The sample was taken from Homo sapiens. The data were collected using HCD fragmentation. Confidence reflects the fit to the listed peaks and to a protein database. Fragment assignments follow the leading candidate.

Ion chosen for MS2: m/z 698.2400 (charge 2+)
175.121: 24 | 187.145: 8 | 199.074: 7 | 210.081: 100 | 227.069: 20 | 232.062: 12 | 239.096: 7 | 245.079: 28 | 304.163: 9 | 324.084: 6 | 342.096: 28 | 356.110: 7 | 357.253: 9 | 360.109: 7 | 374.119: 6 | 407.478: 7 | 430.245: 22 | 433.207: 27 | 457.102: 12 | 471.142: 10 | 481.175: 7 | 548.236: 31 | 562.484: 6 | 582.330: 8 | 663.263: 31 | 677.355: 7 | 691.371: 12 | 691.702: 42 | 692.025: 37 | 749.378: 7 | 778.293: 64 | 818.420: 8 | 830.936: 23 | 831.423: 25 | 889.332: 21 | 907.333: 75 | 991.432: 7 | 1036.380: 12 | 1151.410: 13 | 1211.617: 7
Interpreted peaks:
175.121: y1
227.069: b2-H2O
245.079: b2
304.163: y2
342.096: b3-H2O
360.109: b3
433.207: y3
471.142: b4-H2O
548.236: y4
663.263: y5
778.293: y6
889.332: y7-H2O
907.333: y7
1036.380: y8
1151.410: y9
Best candidate: EDDEEDDDEER, probability 99%
Modifications: none | Molecular formula: C51H74N14O32 | Monoisotopic mass: 1394.4594 Da | Backbone bonds with an ion: 9 of 10 | From protein: C-Jun-amino-terminal kinase-interacting protein 1 (MAPK8IP1, Q9UQF2) | Position in protein: 107-117 | Protein's organism: Homo sapiens | Precursor neutral mass: 1394.465 Da | Order not fixed by the main ion series: E1-D2